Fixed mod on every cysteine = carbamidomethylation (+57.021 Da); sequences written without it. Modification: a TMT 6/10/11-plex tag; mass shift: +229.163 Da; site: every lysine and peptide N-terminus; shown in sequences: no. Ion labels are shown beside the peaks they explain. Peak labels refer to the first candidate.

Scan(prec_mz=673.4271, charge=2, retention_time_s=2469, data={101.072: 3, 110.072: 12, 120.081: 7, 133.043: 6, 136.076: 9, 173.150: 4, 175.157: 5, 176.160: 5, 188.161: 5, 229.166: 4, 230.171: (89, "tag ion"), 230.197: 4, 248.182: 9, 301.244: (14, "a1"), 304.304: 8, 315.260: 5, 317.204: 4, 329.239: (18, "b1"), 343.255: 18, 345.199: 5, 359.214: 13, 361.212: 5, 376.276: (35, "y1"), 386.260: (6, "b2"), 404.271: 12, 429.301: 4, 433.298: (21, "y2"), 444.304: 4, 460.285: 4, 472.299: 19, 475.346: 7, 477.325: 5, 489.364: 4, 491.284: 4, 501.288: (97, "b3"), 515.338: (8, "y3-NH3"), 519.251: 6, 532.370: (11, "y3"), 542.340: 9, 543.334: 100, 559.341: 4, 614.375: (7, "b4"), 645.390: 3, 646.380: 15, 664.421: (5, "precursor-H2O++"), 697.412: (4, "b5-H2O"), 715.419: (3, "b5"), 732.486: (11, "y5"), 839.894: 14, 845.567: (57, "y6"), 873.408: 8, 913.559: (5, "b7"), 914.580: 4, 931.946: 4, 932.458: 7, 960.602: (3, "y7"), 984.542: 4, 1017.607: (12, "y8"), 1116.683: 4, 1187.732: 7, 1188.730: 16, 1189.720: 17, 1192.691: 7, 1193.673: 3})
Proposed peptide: VGN[+0.9840]LTVVGK, 99%
PTMs: deamidation on N3
Chemical formula: C55[13C]8H110N12[15N]2O17
Monoisotopic mass: 1344.8382 Da
Explained intensity: 49%
Bond coverage: 8 of 8
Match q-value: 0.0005
Taxon: Rattus norvegicus
Order not shown by the fragments: none

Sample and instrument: The biological material was derived from Rattus norvegicus. The proteins underwent trypsin digestion. For these measurements the instrument was Q Exactive HF and fragmentation was done by HCD.